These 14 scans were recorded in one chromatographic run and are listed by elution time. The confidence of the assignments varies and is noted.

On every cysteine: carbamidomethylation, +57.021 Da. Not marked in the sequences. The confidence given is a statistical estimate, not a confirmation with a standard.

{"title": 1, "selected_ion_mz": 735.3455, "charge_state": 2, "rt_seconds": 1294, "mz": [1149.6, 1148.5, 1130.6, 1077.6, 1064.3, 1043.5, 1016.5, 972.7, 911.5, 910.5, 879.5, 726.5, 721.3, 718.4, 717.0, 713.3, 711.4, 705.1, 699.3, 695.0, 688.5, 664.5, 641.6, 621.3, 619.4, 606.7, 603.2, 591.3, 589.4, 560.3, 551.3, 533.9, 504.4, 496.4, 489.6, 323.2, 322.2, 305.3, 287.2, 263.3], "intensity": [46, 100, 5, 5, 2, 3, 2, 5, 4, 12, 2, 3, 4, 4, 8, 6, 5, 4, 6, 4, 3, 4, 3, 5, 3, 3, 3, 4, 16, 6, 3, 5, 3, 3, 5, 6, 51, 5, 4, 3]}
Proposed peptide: AAGSASDYRGPDFR [90%]
Elemental formula: C62H92N20O22
Error: +4.7 ppm
Backbone bonds with an ion: 5 of 13
Neutral mass: 1468.676 Da
Residues the ladder does not order: G3-S4, A5-D7, Y8-R9, G10-D12, F13-R14
Peaks accounted for:
287.2	b4
305.3	y2-NH3
322.2	y2
560.3	b7
591.3	y5
664.5	y12(2+)
726.5	parent-H2O(2+)
879.5	b9
910.5	y7
911.5	y7 13C
1016.5	b11-NH3
1130.6	b12-H2O
1148.5	b12
1149.6	b12 13C

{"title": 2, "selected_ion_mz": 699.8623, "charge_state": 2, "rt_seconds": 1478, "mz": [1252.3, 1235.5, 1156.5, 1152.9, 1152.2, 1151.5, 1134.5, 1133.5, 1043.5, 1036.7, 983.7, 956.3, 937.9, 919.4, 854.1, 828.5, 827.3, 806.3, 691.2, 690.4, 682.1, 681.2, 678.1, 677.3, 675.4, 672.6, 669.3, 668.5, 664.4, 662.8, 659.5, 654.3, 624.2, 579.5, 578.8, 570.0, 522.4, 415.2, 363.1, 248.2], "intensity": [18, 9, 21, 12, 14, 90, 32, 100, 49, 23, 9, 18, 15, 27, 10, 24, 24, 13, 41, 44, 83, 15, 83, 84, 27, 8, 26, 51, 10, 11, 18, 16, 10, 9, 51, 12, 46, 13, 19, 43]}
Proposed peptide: EIISEHDIVDTK [99%]
Elemental formula: C60H99N15O23
Error: +4.4 ppm
Backbone bonds with an ion: 7 of 11
Neutral mass: 1397.710 Da
Residues the ladder does not order: E1-I2, D7-V9, T11-K12
Peaks accounted for:
248.2	y2
363.1	y3
415.2	a4
522.4	y9(2+)
578.8	y10(2+)
681.2	a6
690.4	y6
806.3	b7-H2O
827.3	y7
919.4	b8-H2O
956.3	y8
1043.5	y9
1133.5	b10-H2O
1134.5	b10-H2O 13C
1151.5	b10
1156.5	y10

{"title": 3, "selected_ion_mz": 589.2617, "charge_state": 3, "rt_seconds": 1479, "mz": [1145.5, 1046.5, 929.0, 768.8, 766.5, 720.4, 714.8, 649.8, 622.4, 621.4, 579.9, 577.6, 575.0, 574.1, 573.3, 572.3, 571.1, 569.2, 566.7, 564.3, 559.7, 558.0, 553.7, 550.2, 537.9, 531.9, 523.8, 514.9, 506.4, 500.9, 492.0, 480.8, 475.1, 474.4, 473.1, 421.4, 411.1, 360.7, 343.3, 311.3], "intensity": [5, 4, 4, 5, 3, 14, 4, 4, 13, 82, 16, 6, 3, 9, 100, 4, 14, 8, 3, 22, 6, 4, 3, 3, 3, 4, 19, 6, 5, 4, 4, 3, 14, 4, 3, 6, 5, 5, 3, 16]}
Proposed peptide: EGM(+15.99)HSGMSGGVVPDSFR [55%]; or EGMHSGM(+15.99)SGGVVPDSFR [35%]
These differ only in where the modification sits.
Neutral mass: 1764.763 Da
Peaks accounted for (best match):
311.3	y5(2+)
360.7	y6(2+)
474.4	b10(2+)
506.4	y4-H2O
523.8	b11(2+)
564.3	b12-H2O(2+)
573.3	b12(2+)
621.4	y5
622.4	y5 13C
720.4	y6
1046.5	b11
1145.5	b12

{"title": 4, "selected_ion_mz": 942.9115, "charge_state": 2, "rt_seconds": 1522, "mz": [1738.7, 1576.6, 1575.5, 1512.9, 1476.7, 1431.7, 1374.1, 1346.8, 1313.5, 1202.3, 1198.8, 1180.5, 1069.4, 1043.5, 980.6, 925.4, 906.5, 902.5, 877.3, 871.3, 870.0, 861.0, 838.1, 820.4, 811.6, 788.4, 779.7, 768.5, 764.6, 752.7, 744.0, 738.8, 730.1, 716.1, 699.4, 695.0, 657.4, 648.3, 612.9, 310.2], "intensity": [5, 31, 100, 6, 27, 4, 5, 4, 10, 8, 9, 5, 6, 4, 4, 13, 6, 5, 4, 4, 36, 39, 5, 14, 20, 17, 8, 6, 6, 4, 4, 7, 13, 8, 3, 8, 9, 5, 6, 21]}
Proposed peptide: ASAQM(+15.99)LHENAEDYVYQ [90%]
Elemental formula: C80H117N21O30S
Error: +4.7 ppm
Backbone bonds with an ion: 7 of 15
Neutral mass: 1883.808 Da
Residues the ladder does not order: A1-Q4, M5-A10
Peaks accounted for:
310.2	y2
657.4	b12(2+)
738.8	b13(2+)
764.6	y12(2+)
788.4	b14(2+)
861.0	b15-H2O(2+)
870.0	b15(2+)
980.6	b9-H2O
1069.4	b10
1180.5	b11-H2O
1198.8	b11
1313.5	b12
1476.7	b13
1575.5	b14
1576.6	b14 13C
1738.7	b15

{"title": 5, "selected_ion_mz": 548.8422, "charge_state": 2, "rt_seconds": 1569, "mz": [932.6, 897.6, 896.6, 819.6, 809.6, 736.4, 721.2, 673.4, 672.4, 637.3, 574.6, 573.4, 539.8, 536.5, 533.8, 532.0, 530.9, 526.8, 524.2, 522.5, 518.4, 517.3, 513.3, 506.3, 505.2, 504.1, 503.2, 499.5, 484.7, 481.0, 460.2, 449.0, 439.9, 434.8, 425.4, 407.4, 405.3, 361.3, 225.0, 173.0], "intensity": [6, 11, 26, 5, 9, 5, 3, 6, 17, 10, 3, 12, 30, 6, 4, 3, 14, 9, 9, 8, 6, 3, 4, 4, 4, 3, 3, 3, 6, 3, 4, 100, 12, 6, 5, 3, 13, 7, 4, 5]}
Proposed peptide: SISHVIVTLK [99%]
Elemental formula: C50H89N13O14
Error: +4.2 ppm
Backbone bonds with an ion: 6 of 9
Neutral mass: 1095.670 Da
Residues the ladder does not order: S1-I2, T8-K10
Peaks accounted for:
173.0	a2
361.3	y3
405.3	y7(2+)
439.9	y8-H2O(2+)
449.0	y8(2+)
460.2	y4
524.2	b5
539.8	parent-H2O(2+)
573.4	y5
637.3	b6
672.4	y6
673.4	y6 13C
736.4	b7
809.6	y7
896.6	y8
897.6	y8 13C
932.6	b9-H2O

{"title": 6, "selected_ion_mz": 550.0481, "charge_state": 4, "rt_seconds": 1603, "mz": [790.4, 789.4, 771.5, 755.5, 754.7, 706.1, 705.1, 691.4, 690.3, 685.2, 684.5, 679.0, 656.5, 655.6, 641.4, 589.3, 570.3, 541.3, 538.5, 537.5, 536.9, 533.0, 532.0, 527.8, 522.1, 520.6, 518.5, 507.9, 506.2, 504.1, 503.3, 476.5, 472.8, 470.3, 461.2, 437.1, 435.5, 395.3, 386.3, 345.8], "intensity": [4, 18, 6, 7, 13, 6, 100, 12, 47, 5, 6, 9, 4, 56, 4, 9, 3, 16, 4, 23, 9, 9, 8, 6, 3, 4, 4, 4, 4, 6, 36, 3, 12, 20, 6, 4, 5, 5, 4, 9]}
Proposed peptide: KTYPHLEVVAGNVVTQDQAK [99%]
Elemental formula: C97H157N27O31
Error: +4.3 ppm
Backbone bonds with an ion: 5 of 19
Neutral mass: 2196.163 Da
Residues the ladder does not order: K1-N12, D17-K20
Peaks accounted for:
345.8	y6(2+)
461.2	y4
470.3	b13(3+)
503.3	b14(3+)
536.9	b15(3+)
589.3	y5
655.6	b12(2+)
690.3	y6
691.4	y6 13C
705.1	b13(2+)
754.7	b14(2+)
789.4	y7
790.4	y7 13C

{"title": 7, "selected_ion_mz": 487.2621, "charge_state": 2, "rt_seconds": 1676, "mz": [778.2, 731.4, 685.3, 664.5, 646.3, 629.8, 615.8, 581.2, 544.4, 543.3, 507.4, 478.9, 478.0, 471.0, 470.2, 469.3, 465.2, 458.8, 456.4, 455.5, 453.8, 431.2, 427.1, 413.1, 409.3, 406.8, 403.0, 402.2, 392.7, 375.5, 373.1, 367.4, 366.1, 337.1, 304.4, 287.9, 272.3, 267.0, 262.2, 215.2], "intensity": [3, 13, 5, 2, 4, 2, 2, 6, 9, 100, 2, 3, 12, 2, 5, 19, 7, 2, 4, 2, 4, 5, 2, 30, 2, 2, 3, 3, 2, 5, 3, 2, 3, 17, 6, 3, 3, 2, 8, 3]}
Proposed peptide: ELGMPALSR [95%]
Elemental formula: C41H72N12O13S
Error: +3.5 ppm
Backbone bonds with an ion: 3 of 8
Neutral mass: 972.510 Da
Residues the ladder does not order: E1-L2, G3-M4, P5-L7, S8-R9
Peaks accounted for:
215.2	a2
262.2	y2
413.1	b4-H2O
431.2	b4
478.0	parent-H2O(2+)
543.3	y5
544.4	y5 13C
581.2	b6-H2O
731.4	y7

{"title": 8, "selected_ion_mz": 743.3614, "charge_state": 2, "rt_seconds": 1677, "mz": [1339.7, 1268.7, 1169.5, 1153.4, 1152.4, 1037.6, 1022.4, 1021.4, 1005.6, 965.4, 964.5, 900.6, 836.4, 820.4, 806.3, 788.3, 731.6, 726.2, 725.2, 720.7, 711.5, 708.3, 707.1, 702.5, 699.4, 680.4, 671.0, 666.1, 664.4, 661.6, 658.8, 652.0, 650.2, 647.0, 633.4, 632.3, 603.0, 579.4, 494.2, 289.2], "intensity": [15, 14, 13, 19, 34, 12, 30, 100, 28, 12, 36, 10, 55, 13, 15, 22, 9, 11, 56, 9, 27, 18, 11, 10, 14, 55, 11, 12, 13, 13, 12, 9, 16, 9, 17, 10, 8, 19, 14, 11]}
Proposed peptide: YGLMGGAGVTM(+15.99)DVAK [99%]
Elemental formula: C63H104N16O21S2
Error: +5.3 ppm
Backbone bonds with an ion: 10 of 14
Neutral mass: 1484.708 Da
Residues the ladder does not order: Y1-G2, G6-A7, T10-D12
Peaks accounted for:
494.2	a5
579.4	y5 or b6
632.3	b7-H2O
633.4	y13(2+)
650.2	b7
680.4	y6
707.1	b8
788.3	b9-H2O
806.3	b9
836.4	y8
964.5	y10
965.4	y10 13C
1021.4	y11
1022.4	y11 13C
1152.4	y12
1153.4	y12 13C
1169.5	b12
1268.7	b13
1339.7	b14

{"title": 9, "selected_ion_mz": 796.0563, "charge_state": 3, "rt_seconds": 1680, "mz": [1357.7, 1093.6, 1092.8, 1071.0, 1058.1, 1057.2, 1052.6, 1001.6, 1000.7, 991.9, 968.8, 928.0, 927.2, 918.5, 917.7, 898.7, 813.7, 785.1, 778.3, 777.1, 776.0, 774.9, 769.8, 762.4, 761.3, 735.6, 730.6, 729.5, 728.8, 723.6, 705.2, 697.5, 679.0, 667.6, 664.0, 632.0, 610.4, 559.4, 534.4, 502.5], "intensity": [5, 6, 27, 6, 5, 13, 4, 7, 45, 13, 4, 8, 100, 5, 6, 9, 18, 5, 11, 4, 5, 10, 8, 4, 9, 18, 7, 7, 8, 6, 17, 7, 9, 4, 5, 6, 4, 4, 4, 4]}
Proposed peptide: AMALM(+15.99)GGIGVIHNNCTVEQQAR [99%]
Elemental formula: C97H164N32O32S3
Error: +5.0 ppm
Backbone bonds with an ion: 11 of 21
Neutral mass: 2385.147 Da
Residues the ladder does not order: A1-M2, G7-G9, H12-C15, V17-E18, Q19-R22
Peaks accounted for:
502.5	y4
534.4	b5
679.0	y11(2+)
705.2	y19(3+)
730.6	y6
735.6	y12(2+)
778.3	b15(2+)
785.1	y13(2+)
813.7	y14(2+) or y7-H2O
898.7	y16(2+)
917.7	b10
927.2	y17(2+)
991.9	y8 or y18-H2O(2+)
1000.7	y18(2+)
1057.2	y19(2+)
1092.8	y20(2+)

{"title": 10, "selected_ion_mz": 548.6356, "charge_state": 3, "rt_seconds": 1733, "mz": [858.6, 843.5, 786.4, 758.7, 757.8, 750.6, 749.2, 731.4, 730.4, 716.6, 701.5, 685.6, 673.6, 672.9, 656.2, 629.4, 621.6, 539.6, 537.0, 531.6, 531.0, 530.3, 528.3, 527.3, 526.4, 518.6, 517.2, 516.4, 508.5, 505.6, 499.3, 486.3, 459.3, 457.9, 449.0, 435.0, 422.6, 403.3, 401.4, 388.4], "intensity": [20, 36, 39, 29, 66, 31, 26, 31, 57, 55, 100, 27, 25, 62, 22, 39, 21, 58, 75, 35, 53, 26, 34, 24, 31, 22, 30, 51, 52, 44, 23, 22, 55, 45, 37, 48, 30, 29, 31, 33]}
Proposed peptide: VLTTEEIGAGDVALQK [90%]
Elemental formula: C71H122N18O26
Error: +4.4 ppm
Backbone bonds with an ion: 7 of 15
Neutral mass: 1642.885 Da
Residues the ladder does not order: V1-L2, T3-I7, G10-V12, Q15-K16
Peaks accounted for:
388.4	y3
401.4	y8(2+)
422.6	b8(2+)
457.9	b9(2+)
459.3	y4
486.3	y10(2+) or b10(2+)
685.6	b14(2+)
716.6	y14(2+)
730.4	y7
731.4	y7 13C
786.4	b7
843.5	b8
858.6	y9

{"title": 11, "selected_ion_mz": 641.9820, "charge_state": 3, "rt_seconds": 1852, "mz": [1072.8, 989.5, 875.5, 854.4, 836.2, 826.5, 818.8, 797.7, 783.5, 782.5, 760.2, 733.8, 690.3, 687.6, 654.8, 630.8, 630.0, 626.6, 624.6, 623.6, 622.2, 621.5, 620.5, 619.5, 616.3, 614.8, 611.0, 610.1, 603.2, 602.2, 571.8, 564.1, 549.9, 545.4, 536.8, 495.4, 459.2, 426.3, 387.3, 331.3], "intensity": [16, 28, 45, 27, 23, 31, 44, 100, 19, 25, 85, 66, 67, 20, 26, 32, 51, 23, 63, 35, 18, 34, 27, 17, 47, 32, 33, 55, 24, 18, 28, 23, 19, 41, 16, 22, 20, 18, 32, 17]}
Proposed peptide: VPSNNENAYTM(+15.99)AASAVLR [90%]
Elemental formula: C80H130N24O29S
Error: +4.4 ppm
Backbone bonds with an ion: 9 of 17
Neutral mass: 1922.924 Da
Residues the ladder does not order: V1-A8, T10-M11
Peaks accounted for:
387.3	y3
459.2	y9-H2O(2+)
495.4	b9(2+)
536.8	b10-H2O(2+)
545.4	y5
549.9	y10(2+)
616.3	y6
619.5	b11(2+)
654.8	b12(2+)
690.3	b13(2+)
733.8	b14(2+)
818.8	b16(2+)
826.5	b8
875.5	b17(2+)
989.5	b9

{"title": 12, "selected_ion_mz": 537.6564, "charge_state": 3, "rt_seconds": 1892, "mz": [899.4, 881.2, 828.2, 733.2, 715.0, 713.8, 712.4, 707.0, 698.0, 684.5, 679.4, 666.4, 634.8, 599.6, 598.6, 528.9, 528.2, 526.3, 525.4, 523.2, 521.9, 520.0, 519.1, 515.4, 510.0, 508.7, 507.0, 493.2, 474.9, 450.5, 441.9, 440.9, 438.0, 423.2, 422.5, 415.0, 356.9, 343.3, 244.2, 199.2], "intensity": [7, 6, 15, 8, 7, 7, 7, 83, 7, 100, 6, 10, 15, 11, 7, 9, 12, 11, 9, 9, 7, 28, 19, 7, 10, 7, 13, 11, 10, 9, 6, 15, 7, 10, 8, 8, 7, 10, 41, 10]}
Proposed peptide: VVLSSTGALALQQVPK [90%]
Elemental formula: C72H127N19O22
Error: +4.4 ppm
Backbone bonds with an ion: 7 of 15
Neutral mass: 1609.947 Da
Residues the ladder does not order: L3-L9
Peaks accounted for:
199.2	b2
244.2	y2
343.3	y3
356.9	y6(2+)
415.0	b9(2+)
450.5	b10(2+)
507.0	b11(2+)
599.6	y5
634.8	b13(2+)
684.5	b14(2+)
698.0	y14-H2O(2+)
707.0	y14(2+)
712.4	y6
733.2	b15(2+)
899.4	b10

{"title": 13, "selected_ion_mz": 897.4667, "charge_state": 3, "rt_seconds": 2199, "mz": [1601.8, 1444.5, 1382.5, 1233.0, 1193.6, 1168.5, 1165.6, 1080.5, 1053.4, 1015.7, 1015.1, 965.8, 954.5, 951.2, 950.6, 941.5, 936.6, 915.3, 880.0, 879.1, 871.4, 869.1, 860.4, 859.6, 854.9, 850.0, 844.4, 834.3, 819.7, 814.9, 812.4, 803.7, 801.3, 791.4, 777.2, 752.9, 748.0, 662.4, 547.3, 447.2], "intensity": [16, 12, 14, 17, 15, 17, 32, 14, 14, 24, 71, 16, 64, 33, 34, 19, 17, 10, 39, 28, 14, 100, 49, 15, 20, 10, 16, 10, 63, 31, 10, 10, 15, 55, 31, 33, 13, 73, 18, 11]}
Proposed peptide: LLAGTTGVHPYEALVDVYEPGM(+15.99)TLK [85%]
Elemental formula: C122H192N28O38S
Error: +4.1 ppm
Backbone bonds with an ion: 6 of 24
Neutral mass: 2689.378 Da
Residues the ladder does not order: A3-D16, P20-M22, T23-K25
Peaks accounted for:
547.3	y5-H2O
662.4	y6
752.9	b15-H2O(2+)
791.4	y7
819.7	b16(2+)
869.1	b17(2+)
941.5	b18-H2O(2+)
950.6	b18(2+)
954.5	y8
1015.1	b19(2+)
1053.4	y9
1165.6	b22(2+)
1168.5	y10 or y21(2+)
1233.0	y23(2+)

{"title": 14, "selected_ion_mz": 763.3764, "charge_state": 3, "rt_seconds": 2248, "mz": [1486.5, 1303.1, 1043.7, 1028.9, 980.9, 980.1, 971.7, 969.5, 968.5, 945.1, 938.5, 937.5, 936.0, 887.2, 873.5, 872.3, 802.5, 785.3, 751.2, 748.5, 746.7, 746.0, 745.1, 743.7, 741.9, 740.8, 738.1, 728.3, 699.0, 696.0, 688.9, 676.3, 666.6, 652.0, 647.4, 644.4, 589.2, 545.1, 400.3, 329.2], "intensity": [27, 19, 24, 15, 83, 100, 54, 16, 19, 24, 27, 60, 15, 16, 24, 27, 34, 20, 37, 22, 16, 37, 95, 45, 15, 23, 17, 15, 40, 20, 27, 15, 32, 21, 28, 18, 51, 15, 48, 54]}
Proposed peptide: AIGAGADTVMLGNMLAGTDEAPGR [90%]
Elemental formula: C94H158N28O34S2
Error: +6.0 ppm
Backbone bonds with an ion: 7 of 23
Neutral mass: 2287.107 Da
Residues the ladder does not order: A1-M14, L15-A16, D19-E20, G23-R24
Peaks accounted for:
329.2	y3
400.3	y4
644.4	y6
652.0	b14(2+)
728.3	y7-NH3 or a9
743.7	b16(2+)
745.1	y7
746.0	y7 13C
785.3	y8-NH3
802.5	y8
936.0	b20-H2O(2+)
945.1	b20(2+)
968.5	y10-H2O
971.7	b21-H2O(2+)
1028.9	b22(2+)
1043.7	y22-H2O(2+)

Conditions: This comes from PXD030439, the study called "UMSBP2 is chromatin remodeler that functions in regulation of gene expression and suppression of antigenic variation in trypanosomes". The sample derives from Trypanosoma brucei. Sample details: material: cell lysate; treatment: affinity pull-down with TbUMSBP2 bait; extract: high-salt eluate, SDS-PAGE gel band, tryptic digest. Digest: trypsin. Mass spectrometer LTQ Orbitrap, fragmentation CID. Expect fragment mass errors of up to 0.5 m/z.